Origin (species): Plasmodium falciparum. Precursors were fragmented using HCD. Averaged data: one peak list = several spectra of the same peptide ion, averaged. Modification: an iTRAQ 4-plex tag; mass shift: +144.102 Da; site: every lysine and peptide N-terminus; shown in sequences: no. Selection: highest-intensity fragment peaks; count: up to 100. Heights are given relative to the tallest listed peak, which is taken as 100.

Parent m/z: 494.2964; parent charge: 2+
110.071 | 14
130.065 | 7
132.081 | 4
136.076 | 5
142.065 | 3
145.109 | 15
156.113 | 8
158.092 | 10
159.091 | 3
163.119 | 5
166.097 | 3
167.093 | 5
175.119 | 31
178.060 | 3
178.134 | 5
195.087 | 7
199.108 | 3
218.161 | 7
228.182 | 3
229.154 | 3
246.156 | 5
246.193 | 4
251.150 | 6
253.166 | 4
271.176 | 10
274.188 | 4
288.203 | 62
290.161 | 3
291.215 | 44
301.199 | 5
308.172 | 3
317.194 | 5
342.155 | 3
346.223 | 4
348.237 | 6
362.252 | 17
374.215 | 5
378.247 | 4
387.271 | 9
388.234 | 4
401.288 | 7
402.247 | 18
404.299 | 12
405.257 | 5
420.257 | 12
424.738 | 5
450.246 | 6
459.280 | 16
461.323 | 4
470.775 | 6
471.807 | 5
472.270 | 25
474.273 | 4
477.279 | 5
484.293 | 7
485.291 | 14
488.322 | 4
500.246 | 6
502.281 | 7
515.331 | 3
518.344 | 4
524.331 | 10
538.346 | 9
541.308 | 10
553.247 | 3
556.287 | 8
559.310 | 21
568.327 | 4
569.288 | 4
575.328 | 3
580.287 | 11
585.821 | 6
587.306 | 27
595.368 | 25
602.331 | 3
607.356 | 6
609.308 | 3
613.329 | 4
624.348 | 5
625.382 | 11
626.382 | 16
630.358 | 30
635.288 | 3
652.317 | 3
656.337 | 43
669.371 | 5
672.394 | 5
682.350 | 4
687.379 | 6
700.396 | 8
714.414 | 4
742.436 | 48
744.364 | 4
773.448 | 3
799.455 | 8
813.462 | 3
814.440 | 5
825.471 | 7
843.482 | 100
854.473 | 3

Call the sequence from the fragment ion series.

At charge 2+, a precursor m/z of 494.2964 gives a neutral mass of 986.578 Da.

The y ions, taken from the C-terminus, build up from water plus a proton (19.018):
y1 175.119: +156.101 = R
y2 288.203: +113.084 = L/I
y3 401.288: +113.085 = L/I
y4 538.346: +137.058 = H
y5 595.368: +57.022 = G
y6 742.436: +147.068 = F
MH+ minus the last y ion: 245.15 = T with the terminal +144.10

Beginning at a proton (1.007), read the b ions from the N-terminus:
b1 246.156: +245.149 = T with the terminal +144.10
b3 450.246: +204.090 = a mass that would fit F + G
b4 587.306: +137.060 = H
b5 700.396: +113.090 = L/I
(MH+ - H2O) less the final b ion: 269.18 = a mass that would fit L/I + R

The peptide TFGHLLR is the match, with a theoretical mass of 986.578 Da. The steps do not tell L from I, so the letters chosen there are not shown by the ladders.

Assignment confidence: high, 99%
What each peak is:
175.119,y1 +R
288.203,y2 +L
401.288,y3 +L
538.346,y4 +H
595.368,y5 +G
742.436,y6 +F
246.156,b1 +T
450.246,b3 +FG
587.306,b4 +H
700.396,b5 +L
158.092,y1-NH3
271.176,y2-NH3
218.161,a1
559.310,a4
672.394,a5
485.291,precursor-H2O^2
308.172,int(GHL)
342.155,int(FGH)
110.071,imm(H)
145.109,cleaved tag